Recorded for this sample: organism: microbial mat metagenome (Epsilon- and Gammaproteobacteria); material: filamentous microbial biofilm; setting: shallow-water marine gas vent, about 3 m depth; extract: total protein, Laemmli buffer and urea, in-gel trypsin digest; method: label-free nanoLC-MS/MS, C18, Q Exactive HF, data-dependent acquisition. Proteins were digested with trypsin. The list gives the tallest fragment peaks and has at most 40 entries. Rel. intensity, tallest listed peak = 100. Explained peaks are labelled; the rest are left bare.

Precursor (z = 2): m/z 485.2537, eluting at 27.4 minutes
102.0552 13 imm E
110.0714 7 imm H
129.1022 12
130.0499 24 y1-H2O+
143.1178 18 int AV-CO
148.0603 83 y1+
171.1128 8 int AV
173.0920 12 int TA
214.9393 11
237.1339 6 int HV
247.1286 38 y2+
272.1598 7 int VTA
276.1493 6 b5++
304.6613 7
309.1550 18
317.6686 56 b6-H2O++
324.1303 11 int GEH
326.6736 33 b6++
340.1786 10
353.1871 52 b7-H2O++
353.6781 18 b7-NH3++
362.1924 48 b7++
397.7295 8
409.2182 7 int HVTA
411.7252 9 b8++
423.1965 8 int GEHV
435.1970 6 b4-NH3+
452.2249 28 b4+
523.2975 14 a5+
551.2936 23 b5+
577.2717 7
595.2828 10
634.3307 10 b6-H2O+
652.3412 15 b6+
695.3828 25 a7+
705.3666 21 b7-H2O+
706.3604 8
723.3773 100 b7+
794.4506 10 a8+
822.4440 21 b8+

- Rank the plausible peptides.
  KGEHVTAVE, high, 99%